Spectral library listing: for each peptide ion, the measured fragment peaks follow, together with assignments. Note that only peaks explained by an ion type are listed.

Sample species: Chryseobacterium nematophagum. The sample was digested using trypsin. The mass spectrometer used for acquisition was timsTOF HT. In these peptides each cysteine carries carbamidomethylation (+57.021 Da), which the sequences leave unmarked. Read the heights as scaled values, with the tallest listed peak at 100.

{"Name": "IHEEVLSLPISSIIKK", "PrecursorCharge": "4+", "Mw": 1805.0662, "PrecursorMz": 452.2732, "moz": [378.140, 388.286, 396.149, 401.239, 481.241, 509.236, 580.306, 588.410, 608.303, 675.441, 721.400, 788.528, 885.578], "rel_int": [8, 6, 5, 7, 5, 42, 14, 5, 33, 100, 8, 15, 12], "annotation": ["internal HEE-H2O", "y3", "internal HEE", "internal ISSI", "a4", "b4", "a5", "y5", "b5", "y6", "b6", "y7", "y8"]}
Confidence in the match: 99%

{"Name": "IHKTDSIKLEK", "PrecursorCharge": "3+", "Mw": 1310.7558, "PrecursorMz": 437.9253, "moz": [359.228, 389.238, 453.267, 462.284, 467.264, 482.234, 517.330, 531.315, 599.845, 630.412, 777.416, 832.473, 915.511, 933.518, 1198.681], "rel_int": [48, 59, 17, 17, 22, 16, 20, 14, 69, 16, 16, 17, 13, 38, 100], "annotation": ["y6^2", "y3", "b8-H2O^2", "b4-H2O", "y8^2", "internal HKTD", "y4", "y9^2", "y10^2", "y5", "b7-H2O", "y7", "y8-H2O", "y8", "y10"]}
Confidence in the match: 99%

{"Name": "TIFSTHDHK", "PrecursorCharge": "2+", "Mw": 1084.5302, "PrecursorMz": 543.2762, "moz": [284.177, 399.198, 436.211, 441.174, 491.203, 536.262, 619.293, 637.305, 706.332, 724.334, 853.390, 871.404, 984.495], "rel_int": [7, 11, 6, 6, 6, 11, 15, 6, 4, 32, 29, 100, 9], "annotation": ["y2", "y3", "y7^2", "internal STHD", "internal THDH", "y4", "y5-H2O", "y5", "y6-H2O", "y6", "y7-H2O", "y7", "y8"]}
Confidence in the match: 99%